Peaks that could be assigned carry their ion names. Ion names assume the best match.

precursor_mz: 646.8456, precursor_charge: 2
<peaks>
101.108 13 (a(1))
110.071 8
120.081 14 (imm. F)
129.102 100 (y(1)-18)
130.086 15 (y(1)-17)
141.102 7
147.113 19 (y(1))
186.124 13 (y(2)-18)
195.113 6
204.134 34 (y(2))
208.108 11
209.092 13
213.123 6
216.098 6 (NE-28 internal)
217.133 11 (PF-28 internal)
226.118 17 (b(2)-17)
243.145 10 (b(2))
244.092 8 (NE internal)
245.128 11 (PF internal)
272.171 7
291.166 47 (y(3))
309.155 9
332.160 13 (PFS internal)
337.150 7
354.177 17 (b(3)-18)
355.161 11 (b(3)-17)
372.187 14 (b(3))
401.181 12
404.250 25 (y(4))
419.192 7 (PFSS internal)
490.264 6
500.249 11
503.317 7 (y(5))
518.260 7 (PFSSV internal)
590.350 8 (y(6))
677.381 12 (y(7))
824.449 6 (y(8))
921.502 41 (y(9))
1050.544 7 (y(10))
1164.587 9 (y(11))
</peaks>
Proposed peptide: KNEPFSSVLSGK - 0.99
Modified residues: none; Intensity explained: 83%; Cleavages seen: 11 of 11; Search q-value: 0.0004; From protein: Complement factor H-related 1 (Cfhr1, Q61406); Protein's organism: Mus musculus; Observed mass: 1291.677 Da

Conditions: The material is from Mus musculus. Experimental condition: strain: CD1; material: plasma; extract: heparin-bound fraction; health: normal pancreas. Proteolysis was carried out with trypsin. Spectrometer: Q Exactive.